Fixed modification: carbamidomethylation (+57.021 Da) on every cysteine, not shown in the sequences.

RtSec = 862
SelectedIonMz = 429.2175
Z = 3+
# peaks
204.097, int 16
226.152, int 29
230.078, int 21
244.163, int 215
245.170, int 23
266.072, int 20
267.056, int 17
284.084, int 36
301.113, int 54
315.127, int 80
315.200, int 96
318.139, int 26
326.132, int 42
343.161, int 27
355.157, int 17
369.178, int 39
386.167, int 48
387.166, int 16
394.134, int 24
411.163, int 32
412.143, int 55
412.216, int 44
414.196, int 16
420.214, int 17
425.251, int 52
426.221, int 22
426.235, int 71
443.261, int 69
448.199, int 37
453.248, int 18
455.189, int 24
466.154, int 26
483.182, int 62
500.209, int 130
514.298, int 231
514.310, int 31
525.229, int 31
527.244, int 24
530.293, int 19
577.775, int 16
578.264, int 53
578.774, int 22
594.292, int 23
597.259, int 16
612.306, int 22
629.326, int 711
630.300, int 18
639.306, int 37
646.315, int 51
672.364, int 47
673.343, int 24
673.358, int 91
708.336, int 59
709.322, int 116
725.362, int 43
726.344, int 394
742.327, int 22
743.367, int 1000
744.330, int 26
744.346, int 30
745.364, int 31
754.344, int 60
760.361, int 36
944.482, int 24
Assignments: nothing assigned
Sequences that fit: no reliable match
Neutral mass: 1284.631 Da

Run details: The sample analysed here came from Candidatus Lokiarchaeum ossiferum. Experimental condition: material: formaldehyde-crosslinked cell lysate; treatment: anti-Lokiactin antibody pull-down; extract: immunoprecipitation, on-bead digest. Peptides were produced with trypsin as the protease. MS instrument: timsTOF HT.